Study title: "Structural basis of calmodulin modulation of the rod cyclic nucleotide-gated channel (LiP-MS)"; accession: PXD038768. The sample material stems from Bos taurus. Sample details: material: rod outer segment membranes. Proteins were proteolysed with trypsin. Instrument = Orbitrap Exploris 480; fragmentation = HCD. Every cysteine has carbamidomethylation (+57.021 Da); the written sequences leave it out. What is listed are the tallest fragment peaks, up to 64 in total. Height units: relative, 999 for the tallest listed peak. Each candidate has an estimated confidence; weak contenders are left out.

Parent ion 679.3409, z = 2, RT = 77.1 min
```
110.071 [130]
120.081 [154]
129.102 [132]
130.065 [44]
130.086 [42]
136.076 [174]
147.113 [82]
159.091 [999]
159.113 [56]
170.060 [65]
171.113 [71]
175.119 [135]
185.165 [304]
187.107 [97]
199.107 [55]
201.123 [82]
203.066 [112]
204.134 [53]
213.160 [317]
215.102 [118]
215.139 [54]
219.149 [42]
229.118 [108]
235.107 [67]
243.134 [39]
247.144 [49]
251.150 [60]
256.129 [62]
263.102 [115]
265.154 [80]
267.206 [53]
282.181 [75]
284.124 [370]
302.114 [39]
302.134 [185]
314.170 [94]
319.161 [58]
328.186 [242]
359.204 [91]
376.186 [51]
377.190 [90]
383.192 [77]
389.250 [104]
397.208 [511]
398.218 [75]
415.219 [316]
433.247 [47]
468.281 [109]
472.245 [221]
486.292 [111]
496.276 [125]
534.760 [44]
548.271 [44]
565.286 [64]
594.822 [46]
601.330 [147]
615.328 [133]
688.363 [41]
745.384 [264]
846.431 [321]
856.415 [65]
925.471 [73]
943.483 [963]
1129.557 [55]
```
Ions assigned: 175.119 = y1; 389.250 = y3; 601.330 = y5; 688.363 = y6; 745.384 = y7; 846.431 = y8; 943.483 = y9; 472.245 = y9^2+; 1129.557 = y10; 565.286 = y10^2+; 229.118 = b2; 925.471 = y9-H2O; 201.123 = a2; 256.129 = internal PTG; 159.091 = imm(W)
Putative peptide: IDWPTGSPDTIR
Confidence: 99%
Mods: none | Molecular formula: C60H92N16O20 | Monoisotopic mass: 1356.6674 Da | Explained intensity: 40% | Backbone bonds with an ion: 8 of 11 | Protein match: Synaptobrevin homolog YKT6 (YKT6, Q3T000) | Position in protein: 108-119 | Taxon: Bos taurus | Measured neutral mass: 1356.667 Da